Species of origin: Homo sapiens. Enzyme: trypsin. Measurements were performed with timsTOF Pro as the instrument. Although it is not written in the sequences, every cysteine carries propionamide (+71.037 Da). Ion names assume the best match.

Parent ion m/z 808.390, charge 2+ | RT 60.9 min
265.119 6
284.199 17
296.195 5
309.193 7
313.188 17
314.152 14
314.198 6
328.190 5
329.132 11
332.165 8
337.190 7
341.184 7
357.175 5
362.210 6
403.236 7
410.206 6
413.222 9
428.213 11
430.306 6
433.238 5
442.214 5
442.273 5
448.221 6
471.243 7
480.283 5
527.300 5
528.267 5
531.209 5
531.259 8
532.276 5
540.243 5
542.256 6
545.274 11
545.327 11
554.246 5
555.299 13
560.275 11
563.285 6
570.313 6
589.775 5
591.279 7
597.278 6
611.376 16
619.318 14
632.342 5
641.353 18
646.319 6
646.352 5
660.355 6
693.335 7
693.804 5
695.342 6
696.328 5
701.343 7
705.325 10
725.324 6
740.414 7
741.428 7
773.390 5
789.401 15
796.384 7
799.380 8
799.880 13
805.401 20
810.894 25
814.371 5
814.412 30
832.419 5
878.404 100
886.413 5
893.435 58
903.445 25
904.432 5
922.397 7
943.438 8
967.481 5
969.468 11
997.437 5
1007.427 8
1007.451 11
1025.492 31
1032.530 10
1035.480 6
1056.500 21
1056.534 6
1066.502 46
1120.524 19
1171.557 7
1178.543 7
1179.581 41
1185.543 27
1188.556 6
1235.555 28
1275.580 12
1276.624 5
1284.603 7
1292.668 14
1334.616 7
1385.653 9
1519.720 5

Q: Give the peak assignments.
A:
- y4, 433.238
- y7 +FSE, 796.384
- y8 +P, 893.435
- y9 +Y, 1056.500
- y10 +E, 1185.543
- y11 +V, 1284.603
- y12 +T, 1385.653
- y12(2+), 693.335
- b3 +MVT, 332.165
- b5 +VE, 560.275
- b3-18, 314.152
- b4-18, 413.222
- b6-18, 705.325
- parent-18(2+), 799.380
- parent-17(2+), 799.880

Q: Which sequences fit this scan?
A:
- MVTVEYPFSEAQSK (99%)

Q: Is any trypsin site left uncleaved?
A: No missed sites.